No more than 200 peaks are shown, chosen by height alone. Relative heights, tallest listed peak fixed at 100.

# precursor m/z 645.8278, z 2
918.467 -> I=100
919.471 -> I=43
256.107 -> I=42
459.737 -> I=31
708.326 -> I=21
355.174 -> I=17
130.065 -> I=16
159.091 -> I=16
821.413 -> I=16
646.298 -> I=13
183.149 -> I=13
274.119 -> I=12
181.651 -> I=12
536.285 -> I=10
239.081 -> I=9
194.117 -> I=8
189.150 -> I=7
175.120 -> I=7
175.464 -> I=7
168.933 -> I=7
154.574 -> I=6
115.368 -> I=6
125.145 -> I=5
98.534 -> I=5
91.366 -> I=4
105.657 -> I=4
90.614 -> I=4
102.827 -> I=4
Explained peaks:
y1 175.120
y4 536.285
y6 708.326
y7 821.413
y8 918.467
y8++ 459.737
b2 274.119
b2-H2O 256.107
b3-H2O 355.174
imm(W) 159.091
y8 M+1 919.471
Leading candidate: WSVPLGDDVFR (secure)
Formula: C60H87N15O17
Calculated monoisotopic mass: 1289.6404 Da
Error: +0.5 ppm
Bonds covered: 6 of 10
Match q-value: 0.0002
Order not shown by the fragments: W1-S2, G6-D7, D8-F10

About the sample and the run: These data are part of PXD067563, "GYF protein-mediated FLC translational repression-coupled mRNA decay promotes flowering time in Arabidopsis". The sample was sourced from Arabidopsis thaliana. Sample details: material: seedlings; time: 1 week old; genotype: gyf-1 complemented with pGYF1-GYF1-GFP; treatment: GFP-Trap pull-down; extract: GFP-Trap immunoprecipitate, on-bead digest. Proteolysis: trypsin. Instrument: Orbitrap Eclipse (fragmentation by HCD).